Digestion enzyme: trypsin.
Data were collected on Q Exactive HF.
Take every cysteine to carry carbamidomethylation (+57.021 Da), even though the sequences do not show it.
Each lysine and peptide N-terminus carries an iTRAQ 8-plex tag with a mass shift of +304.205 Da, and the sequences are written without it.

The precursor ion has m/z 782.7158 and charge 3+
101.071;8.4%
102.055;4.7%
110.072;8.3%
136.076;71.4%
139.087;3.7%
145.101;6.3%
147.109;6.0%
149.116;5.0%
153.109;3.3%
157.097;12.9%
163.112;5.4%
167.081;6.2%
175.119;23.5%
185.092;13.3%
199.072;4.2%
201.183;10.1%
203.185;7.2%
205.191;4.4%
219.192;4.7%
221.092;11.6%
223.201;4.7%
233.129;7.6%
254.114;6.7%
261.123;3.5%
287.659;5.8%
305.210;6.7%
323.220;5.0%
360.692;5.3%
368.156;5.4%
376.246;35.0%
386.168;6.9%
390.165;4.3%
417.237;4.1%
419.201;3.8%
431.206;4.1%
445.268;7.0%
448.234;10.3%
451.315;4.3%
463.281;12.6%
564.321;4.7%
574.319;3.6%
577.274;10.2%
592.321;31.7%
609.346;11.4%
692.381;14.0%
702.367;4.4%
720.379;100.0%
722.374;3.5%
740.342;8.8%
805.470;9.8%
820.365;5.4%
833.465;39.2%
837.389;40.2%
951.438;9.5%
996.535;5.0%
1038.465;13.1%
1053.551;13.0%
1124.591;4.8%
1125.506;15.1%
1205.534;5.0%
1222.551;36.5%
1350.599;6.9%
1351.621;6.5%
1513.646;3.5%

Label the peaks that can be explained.
y1+ +R 175.119, y3+ +CL 448.234, y4+ +E 577.274, y5+ +Y 740.342, y6+ +P 837.389, y6++ 419.201, y7+ +N 951.438, y8+ +S 1038.465, y9+ +S 1125.506, y10+ +P 1222.551, y12+ +GA 1350.599, y13+ +Y 1513.646, b1+ +A 376.246, b2+ +S 463.281, b3+ +E 592.321, b4+ +Q 720.379, b5+ +I 833.465, b6+ +Y 996.535, b7+ +G 1053.551, b8+ +A 1124.591, y3-NH3+ 431.206, y6-NH3+ 820.365, y10-NH3+ 1205.534, b2-H2O+ 445.268, b3-H2O+ 574.319, b4-H2O+ 702.367, a3+ 564.321, a5+ 805.470, int. PS-CO 157.097, int. PS-H2O 167.081, int. PS 185.092, int. YG 221.092, int. PY-CO 233.129, int. PY 261.123, int. PSSN 386.168, int. PYE 390.165, Imm-Q 101.071, Imm-E 102.055, Imm-Y 136.076, tag ion 305.210

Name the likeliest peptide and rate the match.
ASEQIYGAPSSNPYECLR, 0.99

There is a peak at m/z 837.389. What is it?
The peak at m/z 837.389 belongs to y6+, i.e. the last 6 residues (PYECLR), charge 1+.

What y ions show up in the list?
y1, y3, y4, y5, y6, y7, y8, y9, y10, y12 and y13.

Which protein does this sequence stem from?
Dynactin subunit 1 (DCTN1, A0A8C2REF9), residues 873 to 890.